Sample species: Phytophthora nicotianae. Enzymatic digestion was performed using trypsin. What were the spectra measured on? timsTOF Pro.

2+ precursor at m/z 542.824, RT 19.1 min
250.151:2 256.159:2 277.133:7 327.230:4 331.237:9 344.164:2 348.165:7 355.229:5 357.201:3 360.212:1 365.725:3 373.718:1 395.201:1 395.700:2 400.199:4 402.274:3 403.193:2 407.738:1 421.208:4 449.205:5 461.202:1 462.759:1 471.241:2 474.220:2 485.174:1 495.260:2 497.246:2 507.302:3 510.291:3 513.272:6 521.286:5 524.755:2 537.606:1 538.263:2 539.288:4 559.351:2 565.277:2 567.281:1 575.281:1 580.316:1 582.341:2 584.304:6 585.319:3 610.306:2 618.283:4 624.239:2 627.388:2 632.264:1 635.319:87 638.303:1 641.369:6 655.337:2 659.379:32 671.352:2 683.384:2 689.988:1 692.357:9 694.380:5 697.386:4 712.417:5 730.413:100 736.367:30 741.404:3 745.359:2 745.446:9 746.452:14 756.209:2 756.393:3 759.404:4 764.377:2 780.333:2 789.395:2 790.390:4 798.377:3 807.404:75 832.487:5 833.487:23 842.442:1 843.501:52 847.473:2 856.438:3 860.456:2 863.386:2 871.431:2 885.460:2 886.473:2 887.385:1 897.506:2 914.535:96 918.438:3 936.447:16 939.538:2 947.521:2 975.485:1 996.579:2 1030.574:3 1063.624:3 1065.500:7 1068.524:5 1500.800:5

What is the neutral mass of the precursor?
It comes to 1083.633 Da, via (m/z − 1.00728) × 2.

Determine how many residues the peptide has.
11 residues.

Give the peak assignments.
[(331.237, "y3 +ALK"), (402.274, "y4 +A"), (659.379, "y6 +QE"), (730.413, "y7 +A"), (843.501, "y8 +L"), (914.535, "y9 +A"), (507.302, "y10++ +V"), (683.384, "b7"), (641.369, "y6-H2O"), (357.201, "y7-NH3++"), (897.506, "y9-NH3"), (996.579, "y10-NH3")]

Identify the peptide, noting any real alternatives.
1) AVALAQEAALK | confident, 99%
Likely interfering peptide: FEATPSFER, charge 2, m/z 542.26; its peaks: b4 449.205, y4 538.263, y5 635.319, y6 736.367, y7 807.404, y8 936.447